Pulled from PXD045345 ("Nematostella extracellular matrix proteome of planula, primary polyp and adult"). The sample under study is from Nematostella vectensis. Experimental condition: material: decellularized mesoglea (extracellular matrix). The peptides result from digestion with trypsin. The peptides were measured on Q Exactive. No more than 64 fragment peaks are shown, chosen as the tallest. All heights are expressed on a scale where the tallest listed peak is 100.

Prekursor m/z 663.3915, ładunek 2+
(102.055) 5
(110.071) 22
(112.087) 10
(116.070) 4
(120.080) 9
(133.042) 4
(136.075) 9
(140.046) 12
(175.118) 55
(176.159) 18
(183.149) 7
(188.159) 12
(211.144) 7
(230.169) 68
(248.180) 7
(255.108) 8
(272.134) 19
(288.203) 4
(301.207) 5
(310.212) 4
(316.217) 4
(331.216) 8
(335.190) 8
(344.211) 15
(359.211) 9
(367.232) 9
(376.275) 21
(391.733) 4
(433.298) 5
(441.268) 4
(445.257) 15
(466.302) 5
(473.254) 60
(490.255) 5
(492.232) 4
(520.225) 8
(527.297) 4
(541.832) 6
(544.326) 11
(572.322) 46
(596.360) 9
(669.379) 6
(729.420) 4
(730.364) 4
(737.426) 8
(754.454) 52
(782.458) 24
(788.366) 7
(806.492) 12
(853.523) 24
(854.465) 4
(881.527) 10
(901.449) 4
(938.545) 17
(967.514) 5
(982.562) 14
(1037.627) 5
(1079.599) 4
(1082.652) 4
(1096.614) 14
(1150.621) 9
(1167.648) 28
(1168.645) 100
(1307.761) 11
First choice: [TMT6plex]-NEVPLVGVNR
Conf.: very high
Monoisotopic mass: 1324.7666 Da; Mass error: +1.4 ppm; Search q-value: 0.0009; From protein: Eukaryotic translation initiation factor 3 subunit D (v1g235689, A7SMR1); Observed mass: 1324.768 Da
Ion assignments:
175.118: y(1) +R
754.454: y(7)
853.523: y(8) +V
982.562: y(9) +E
344.211: b(1) +[TMT6plex]-N
473.254: b(2) +E
572.322: b(3) +V
669.379: b(4) +P
782.458: b(5) +L
881.527: b(6) +V
938.545: b(7) +G
1037.627: b(8) +V
272.134: y(2)-NH3
527.297: y(5)-NH3
737.426: y(7)-NH3
316.217: a(1)
183.149: int PL-CO
211.144: int PL
310.212: int VPL
367.232: int PLVG
466.302: int PLVGV
102.055: immonium E
112.087: immonium R-NH3
230.169: cleaved tag